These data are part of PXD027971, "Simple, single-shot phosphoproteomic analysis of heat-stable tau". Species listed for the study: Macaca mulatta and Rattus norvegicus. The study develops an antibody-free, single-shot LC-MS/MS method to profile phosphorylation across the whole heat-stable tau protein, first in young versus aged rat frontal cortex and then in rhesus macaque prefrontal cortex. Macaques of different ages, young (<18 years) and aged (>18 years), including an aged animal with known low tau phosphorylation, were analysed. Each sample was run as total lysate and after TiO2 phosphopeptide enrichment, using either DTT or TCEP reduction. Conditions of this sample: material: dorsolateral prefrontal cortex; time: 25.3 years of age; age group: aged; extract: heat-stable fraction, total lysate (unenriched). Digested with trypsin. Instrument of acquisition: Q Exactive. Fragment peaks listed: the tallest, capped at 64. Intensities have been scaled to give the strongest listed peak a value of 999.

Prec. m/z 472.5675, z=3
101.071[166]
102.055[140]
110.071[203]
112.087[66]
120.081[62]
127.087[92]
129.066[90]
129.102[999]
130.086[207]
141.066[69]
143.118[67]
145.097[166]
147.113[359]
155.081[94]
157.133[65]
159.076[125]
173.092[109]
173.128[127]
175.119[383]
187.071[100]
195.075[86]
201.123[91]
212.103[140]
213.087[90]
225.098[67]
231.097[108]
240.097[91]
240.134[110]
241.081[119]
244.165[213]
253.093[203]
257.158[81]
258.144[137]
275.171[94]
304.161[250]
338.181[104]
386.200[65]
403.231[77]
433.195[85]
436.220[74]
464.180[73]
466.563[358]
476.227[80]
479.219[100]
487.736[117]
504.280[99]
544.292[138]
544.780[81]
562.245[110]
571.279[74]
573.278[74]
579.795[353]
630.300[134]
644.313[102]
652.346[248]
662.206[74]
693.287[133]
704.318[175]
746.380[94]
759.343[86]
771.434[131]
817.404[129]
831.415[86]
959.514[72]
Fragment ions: y1 +R at 175.119; y2 +E at 304.161; y4 +EE at 562.245; y7^2 +RQQ at 487.736; y9^2 +AL at 579.795; y10^2 +E at 644.313; y7-NH3^2 at 479.219; y9-NH3^2 at 571.279; b2-H2O at 240.097; b2-NH3 at 241.081; a1 at 101.071; prec-H2O^3 at 466.563; imm. E at 102.055; imm. R-NH3 at 112.087
ID: QEALRQQEEER
Conf.: confident
Molecular formula: C56H94N20O23
Calculated monoisotopic mass: 1414.6801 Da
Share of listed intensity explained: 27%
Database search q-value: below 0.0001
Source protein: Complexin-2 (Cplx2, P84087)
Protein positions: 38-48
Order not shown by the fragments: A3-L4, R5-Q7